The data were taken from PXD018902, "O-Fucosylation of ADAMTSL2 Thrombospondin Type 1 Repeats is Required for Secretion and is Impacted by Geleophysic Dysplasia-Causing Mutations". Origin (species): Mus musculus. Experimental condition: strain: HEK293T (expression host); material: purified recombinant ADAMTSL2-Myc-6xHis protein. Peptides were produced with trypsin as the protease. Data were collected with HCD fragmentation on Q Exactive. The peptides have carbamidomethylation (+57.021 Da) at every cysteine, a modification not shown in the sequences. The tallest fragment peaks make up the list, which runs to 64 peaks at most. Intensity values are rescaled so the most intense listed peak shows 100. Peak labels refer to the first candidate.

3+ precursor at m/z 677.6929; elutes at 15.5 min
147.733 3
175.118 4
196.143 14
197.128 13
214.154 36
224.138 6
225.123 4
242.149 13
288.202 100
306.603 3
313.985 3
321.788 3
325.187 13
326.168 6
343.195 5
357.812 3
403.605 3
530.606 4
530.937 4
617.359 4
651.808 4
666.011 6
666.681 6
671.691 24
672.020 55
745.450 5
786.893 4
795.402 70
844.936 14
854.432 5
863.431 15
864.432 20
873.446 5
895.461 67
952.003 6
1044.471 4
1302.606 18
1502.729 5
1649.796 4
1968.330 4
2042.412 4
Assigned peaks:
175.118 → y1+
288.202 → y2+
617.359 → y5+
745.450 → y6+
795.402 → y14++
844.936 → y15++
895.461 → y16++
952.003 → y17++
242.149 → b2+
343.195 → b3+
786.893 → y14-NH3++
224.138 → b2-H2O+
225.123 → b2-NH3+
325.187 → b3-H2O+
326.168 → b3-NH3+
863.431 → b16-H2O++
214.154 → a2+
671.691 → precursor-H2O+++
672.020 → precursor-NH3+++
197.128 → int VP
ID: QLTVPARDGTSCKLTDLR
Chance of being right: 0.90
Calculated mass: 2030.0579 Da | Mass error: -0.5 ppm | Share of listed intensity explained: 79% | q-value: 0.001 | Source protein: ADAMTS-like protein 2 (Adamtsl2, Q7TSK7) | Taxon: Mus musculus